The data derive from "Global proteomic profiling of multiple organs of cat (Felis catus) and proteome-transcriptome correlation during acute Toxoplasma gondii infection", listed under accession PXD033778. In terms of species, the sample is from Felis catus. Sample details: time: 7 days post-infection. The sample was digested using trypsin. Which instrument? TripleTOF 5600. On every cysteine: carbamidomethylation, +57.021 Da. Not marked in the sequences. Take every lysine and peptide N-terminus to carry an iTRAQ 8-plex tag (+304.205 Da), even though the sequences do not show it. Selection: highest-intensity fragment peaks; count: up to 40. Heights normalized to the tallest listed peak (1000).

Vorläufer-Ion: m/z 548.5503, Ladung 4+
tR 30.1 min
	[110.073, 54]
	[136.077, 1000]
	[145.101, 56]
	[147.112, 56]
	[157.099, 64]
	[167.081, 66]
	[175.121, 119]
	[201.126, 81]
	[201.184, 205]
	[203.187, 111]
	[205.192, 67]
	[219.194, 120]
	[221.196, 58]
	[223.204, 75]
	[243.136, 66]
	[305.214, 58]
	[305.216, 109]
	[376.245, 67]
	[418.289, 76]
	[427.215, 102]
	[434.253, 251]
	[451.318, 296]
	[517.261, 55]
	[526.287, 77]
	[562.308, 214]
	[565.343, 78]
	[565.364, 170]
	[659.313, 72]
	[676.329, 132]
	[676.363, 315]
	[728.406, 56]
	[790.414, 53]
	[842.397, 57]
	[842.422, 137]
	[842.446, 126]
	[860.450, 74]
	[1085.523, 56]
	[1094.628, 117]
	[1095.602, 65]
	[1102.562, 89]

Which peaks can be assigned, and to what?
y1 +K: 451.318
y2 +N: 565.364
b1 +E: 434.253
b2 +Q: 562.308
b3 +N: 676.363
b5 +PS: 860.450
b7 +IE: 1102.562
b5-H2O: 842.422
b7-NH3: 1085.523
internal IE: 243.136
internal PSIE: 427.215
internal PSIEV: 526.287
imm Y: 136.077
whole tag: 305.214

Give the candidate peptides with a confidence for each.
EQNPSIEVVYYNK (prob. 0.99)

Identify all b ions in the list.
b1, b2, b3, b5 and b7.

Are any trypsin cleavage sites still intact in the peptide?
Zero missed sites.

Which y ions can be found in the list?
y1 and y2.